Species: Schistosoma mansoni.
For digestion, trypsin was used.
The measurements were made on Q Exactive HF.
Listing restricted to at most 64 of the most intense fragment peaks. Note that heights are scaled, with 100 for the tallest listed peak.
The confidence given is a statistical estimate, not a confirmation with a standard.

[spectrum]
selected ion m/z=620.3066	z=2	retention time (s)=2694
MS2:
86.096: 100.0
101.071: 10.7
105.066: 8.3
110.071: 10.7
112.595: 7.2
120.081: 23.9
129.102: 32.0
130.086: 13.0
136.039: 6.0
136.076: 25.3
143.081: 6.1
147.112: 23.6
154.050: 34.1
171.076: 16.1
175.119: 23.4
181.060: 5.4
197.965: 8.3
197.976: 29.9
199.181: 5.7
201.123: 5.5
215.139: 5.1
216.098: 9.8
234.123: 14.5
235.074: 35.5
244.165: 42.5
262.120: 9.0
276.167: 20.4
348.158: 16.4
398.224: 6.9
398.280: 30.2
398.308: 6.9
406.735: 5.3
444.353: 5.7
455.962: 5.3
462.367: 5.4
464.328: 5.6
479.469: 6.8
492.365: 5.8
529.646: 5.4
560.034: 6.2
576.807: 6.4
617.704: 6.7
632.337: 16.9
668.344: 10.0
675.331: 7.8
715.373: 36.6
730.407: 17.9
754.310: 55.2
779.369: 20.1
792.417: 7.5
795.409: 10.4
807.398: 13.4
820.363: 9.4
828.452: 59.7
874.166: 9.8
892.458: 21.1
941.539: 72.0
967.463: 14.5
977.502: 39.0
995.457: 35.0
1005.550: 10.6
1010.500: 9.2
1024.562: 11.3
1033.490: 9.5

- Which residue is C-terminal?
  Arginine, R.

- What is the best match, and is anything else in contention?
  SM(ox)LLM(ox)NLETR
Probability: 99%

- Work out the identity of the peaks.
  175.119 y1 | 276.167 y2 | 632.337 y5 | 779.369 y6 | 892.458 y7 | 1005.550 y8 | 235.074 b2 | 348.158 b3 | 715.373 y6-64 | 828.452 y7-64 | 941.539 y8-64 | 171.076 b2-64 | 86.096 immonium L/I